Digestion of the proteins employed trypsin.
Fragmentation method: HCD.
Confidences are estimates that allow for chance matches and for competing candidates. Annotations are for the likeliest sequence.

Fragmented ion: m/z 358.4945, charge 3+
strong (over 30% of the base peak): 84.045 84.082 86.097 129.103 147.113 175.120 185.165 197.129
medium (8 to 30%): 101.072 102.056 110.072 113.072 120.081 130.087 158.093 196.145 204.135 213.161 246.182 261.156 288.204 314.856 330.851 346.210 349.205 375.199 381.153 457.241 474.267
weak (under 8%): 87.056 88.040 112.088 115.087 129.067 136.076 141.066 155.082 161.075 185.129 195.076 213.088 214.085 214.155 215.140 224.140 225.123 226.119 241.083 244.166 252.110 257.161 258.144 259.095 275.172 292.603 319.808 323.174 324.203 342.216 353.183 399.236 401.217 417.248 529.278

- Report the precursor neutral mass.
  The neutral mass is 1072.462 Da, from (m/z − 1.00728) × 3.

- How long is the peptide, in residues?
  Peptide length = 8 residues.

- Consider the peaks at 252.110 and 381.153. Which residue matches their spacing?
  The separation is 129.043, consistent with glutamate (E) at residue mass 129.043.

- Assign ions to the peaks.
  175.12 (y1), 288.20 (y2), 417.25 (y3), 252.11 (b2), 381.15 (b3), 158.09 (y1-NH3), 399.24 (y3-H2O), 87.06 (a1), 84.05 (imm(E-H2O)), 86.10 (imm(L/I)), 102.06 (imm(E)), 110.07 (imm(H)), 112.09 (imm(R-NH3))

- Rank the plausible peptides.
  NHEM[Oxidation]EEIR - 95%

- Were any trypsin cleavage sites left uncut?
  No site was missed.